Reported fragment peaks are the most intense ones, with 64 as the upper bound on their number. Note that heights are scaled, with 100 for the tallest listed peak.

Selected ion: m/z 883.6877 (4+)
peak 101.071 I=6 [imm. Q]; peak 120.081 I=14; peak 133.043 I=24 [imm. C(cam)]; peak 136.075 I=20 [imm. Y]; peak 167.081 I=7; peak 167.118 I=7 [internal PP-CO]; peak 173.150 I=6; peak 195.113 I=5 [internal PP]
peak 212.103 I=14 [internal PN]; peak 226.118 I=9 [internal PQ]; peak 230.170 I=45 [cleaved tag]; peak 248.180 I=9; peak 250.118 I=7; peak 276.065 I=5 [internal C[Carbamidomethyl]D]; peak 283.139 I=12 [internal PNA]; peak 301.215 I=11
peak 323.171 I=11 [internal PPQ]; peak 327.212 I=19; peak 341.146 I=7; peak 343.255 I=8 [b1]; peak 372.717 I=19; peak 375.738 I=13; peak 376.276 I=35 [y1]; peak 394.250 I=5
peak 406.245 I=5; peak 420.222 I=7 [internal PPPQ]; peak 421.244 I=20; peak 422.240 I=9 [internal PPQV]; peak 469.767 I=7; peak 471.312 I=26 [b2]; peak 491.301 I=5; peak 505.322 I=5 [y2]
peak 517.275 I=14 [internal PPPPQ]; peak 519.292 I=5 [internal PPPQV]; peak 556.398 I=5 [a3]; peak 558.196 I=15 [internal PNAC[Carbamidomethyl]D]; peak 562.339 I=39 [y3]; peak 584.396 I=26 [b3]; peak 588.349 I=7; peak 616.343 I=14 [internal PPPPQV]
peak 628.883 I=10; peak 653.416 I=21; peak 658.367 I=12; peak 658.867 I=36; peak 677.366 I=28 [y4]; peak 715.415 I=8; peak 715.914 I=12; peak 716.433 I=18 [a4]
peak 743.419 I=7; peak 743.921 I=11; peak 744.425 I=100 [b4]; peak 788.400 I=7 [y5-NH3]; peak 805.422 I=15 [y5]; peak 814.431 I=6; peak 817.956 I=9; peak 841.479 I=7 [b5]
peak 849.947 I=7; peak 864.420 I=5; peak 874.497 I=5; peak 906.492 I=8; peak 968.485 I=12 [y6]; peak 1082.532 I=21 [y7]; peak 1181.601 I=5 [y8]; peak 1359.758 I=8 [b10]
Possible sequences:
* [TMT6plex]-IQLC[Carbamidomethyl]PPPPQVPNAC[Carbamidomethyl]DMTTTVNYQDGEK[TMT6plex] | 0.99
Calculated monoisotopic mass: 3530.7250 Da | Bonds covered: 14 of 26 | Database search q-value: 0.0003 | Protein: Complement factor H (CFH, Q28085) | Position in protein: 808-834 | Residues whose order the peaks leave open: P6-V10, P11-T19

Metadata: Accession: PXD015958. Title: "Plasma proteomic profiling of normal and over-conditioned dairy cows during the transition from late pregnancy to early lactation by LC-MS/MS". The sample originates from Bos taurus. Sample conditions: strain: Holstein; material: blood plasma. The enzyme used for digestion was trypsin. Instrument: Q Exactive Plus.